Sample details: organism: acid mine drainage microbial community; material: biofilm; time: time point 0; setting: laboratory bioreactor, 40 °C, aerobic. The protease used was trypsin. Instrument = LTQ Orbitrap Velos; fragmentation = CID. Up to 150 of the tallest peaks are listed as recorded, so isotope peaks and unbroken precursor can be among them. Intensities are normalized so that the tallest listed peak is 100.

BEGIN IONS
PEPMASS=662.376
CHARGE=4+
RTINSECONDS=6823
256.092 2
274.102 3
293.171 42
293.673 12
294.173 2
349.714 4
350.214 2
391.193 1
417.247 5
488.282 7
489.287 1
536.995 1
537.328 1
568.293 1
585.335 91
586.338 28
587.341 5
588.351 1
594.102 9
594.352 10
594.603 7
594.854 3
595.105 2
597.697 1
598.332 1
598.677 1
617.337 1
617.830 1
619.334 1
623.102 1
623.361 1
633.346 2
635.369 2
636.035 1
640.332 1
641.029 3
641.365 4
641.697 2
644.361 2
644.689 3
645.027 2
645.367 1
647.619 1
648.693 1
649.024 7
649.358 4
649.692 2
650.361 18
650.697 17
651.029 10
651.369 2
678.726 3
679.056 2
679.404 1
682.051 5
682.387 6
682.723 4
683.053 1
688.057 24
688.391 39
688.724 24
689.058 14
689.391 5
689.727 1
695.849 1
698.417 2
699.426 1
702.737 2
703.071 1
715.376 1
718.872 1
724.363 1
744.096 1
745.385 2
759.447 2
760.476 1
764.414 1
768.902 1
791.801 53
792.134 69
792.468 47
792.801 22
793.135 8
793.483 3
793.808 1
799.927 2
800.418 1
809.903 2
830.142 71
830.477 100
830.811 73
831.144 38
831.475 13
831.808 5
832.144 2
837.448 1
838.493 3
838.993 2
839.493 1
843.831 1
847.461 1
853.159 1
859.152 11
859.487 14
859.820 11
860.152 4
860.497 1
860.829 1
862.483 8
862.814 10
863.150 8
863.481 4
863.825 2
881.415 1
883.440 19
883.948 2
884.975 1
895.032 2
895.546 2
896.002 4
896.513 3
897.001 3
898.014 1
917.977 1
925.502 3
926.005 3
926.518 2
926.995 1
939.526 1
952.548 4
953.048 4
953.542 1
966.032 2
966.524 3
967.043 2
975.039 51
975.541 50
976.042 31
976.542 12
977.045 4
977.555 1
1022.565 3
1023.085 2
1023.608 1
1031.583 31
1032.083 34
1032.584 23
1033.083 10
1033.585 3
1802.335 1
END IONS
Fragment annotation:
  417.247 y3+
  488.282 y4+
  585.335 y5+
  293.171 y5++
  698.417 y6+
  349.714 y6++
  862.483 y15++
  759.447 y21+++
  791.801 y22+++
  594.102 y22++++
  830.142 y23+++
  859.152 y24+++
  274.102 b3+
  640.332 b7+
  598.332 b17+++
  925.502 b18++
  617.337 b18+++
  975.039 b19++
  650.361 b19+++
  1031.583 b20++
  688.057 b20+++
  744.096 b22+++
  966.524 y9-NH3+
  256.092 b3-H2O+
  966.032 b19-H2O++
  1022.565 b20-H2O++
  293.673 y5++ M+1
  294.173 y5++ M+2
  350.214 y6++ M+1
  489.287 y4+ M+1
  586.338 y5+ M+1
  587.341 y5+ M+2
  594.352 y22++++ M+1
  594.603 y22++++ M+2
  594.854 y22++++ M+3
  650.697 b19+++ M+1
  651.029 b19+++ M+2
  651.369 b19+++ M+3
  688.391 b20+++ M+1
  688.724 b20+++ M+2
  689.058 b20+++ M+3
  699.426 y6+ M+1
  792.134 y22+++ M+1
  792.468 y22+++ M+2
  792.801 y22+++ M+3
  830.477 y23+++ M+1
  830.811 y23+++ M+2
  831.144 y23+++ M+3
  859.487 y24+++ M+1
  859.820 y24+++ M+2
  860.152 y24+++ M+3
  926.005 b18++ M+1
  975.541 b19++ M+1
  976.042 b19++ M+2
  976.542 b19++ M+3
  1032.083 b20++ M+1
  1032.584 b20++ M+2
  1033.083 b20++ M+3
Putative IDs:
* ASDPAVVAVLDKLREVEGVIPALER	99%
Molecular formula: C117H200N32O37 | Monoisotopic mass: 2645.4752 Da | Order not fixed by the main ion series: A5-V7, A8-L10, D11-E17, L23-R25